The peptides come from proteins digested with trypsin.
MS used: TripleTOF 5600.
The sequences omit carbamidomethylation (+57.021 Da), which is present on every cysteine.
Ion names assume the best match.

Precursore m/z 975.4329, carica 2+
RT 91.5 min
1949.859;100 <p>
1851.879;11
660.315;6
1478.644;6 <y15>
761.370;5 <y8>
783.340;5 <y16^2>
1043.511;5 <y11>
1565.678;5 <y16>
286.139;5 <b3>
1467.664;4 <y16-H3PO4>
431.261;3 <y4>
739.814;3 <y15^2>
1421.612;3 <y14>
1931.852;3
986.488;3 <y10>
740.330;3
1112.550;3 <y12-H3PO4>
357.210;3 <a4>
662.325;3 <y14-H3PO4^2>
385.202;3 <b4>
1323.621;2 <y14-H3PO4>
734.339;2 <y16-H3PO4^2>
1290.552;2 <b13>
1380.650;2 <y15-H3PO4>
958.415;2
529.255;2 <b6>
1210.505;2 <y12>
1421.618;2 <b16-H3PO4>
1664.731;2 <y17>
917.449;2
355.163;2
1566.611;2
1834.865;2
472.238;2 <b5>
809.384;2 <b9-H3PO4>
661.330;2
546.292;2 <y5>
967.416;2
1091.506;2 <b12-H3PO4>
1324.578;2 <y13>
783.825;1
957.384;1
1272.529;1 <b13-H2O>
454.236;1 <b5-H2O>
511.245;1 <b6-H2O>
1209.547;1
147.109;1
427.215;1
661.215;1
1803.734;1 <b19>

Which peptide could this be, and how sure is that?
AVDVSGPNS[+79.9663]GPQTGGDNAVK
Est. probability: 0.99

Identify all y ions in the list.
y4, y5, y8, y10, y11, y12, y13, y14, y15, y16 and y17.

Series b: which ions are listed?
b3, b4, b5, b6, b13 and b19.